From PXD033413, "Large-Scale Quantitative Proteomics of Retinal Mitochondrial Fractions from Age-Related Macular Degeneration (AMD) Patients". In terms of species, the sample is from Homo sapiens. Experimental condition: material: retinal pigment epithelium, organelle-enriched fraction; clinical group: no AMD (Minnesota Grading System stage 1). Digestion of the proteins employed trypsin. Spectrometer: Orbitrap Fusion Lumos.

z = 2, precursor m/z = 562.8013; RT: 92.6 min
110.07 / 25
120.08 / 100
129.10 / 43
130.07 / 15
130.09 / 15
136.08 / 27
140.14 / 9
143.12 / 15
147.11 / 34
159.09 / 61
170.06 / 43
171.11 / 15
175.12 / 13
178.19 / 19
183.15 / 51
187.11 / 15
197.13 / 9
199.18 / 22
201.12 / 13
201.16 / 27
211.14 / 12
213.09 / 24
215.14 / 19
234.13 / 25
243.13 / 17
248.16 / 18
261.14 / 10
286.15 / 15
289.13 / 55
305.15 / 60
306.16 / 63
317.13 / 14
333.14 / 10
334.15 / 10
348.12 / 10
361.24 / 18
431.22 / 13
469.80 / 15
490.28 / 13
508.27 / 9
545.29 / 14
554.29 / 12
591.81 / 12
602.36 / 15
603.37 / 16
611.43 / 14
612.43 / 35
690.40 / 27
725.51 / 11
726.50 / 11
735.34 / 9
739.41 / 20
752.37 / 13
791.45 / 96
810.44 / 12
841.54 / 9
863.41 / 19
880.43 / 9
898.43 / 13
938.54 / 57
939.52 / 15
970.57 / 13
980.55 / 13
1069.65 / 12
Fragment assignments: y1 147.11 | y2 248.16 | y3 361.24 | y4 490.28 | y5 603.37 | y6 690.40 | y7 791.45 | b2 334.15 | y1-18 129.10 | y1-17 130.09 | a2 306.16 | precursor-17(2+) 554.29 | Imm-F 120.08 | Imm-W 159.09
Candidates, best first:
- WFTSLELTK	99%
Modifications: none | Formula: C54H81N11O15 | Calculated monoisotopic mass: 1123.5914 Da | Mass error: -2.9 ppm | Intensity explained: 36% | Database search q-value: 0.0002 | Taxon: Homo sapiens